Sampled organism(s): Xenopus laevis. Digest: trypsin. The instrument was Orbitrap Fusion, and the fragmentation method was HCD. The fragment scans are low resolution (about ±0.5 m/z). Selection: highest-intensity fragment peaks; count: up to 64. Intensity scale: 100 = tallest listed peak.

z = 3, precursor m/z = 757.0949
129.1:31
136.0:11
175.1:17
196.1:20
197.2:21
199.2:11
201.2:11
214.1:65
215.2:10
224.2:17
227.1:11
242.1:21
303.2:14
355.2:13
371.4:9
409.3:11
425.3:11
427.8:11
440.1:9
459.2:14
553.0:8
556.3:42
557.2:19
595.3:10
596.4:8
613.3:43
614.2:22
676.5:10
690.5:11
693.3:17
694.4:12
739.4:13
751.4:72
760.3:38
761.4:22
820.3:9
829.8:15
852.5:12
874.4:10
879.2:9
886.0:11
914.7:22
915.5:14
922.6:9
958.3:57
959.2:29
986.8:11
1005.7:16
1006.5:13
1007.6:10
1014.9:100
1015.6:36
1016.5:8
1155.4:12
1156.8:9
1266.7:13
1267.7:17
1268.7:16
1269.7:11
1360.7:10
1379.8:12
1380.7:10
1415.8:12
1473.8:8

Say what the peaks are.
459.2 y(5), 556.3 y(6) +P, 613.3 y(7) +G, 760.3 y(8) +F, 829.8 y(16)^2+, 886.0 y(17)^2+ +I, 914.7 y(18)^2+ +G, 958.3 y(19)^2+ +S, 1014.9 y(20)^2+ +L, 242.1 b(2) +QI, 355.2 b(3) +L, 129.1 y(1)-H2O, 224.2 b(2)-H2O, 425.3 b(4)-NH3, 1266.7 b(12)-NH3, 1379.8 b(13)-NH3, 214.1 a(2), 595.3 b(6)-NH3 or y(7)-H2O, 1005.7 y(20)-H2O^2+ or b(10)-H2O, 751.4 precursor-H2O^3+, 136.0 imm(Y), 557.2 y(6) iso1, 614.2 y(7) iso1, 761.4 y(8) iso1, 1380.7 b(13)-NH3 iso1

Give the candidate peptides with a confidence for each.
QILSGISRPAPYLIFGPPGTGK, probability 0.99

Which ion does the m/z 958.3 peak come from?
Assignment for m/z 958.3: y(19)^2+, i.e. the last 19 residues (SGISRPAPYLIFGPPGTGK), charge 2+.

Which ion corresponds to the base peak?
The identity of the m/z 1014.9 peak is y(20)^2+: the last 20 residues (LSGISRPAPYLIFGPPGTGK), charge 2+.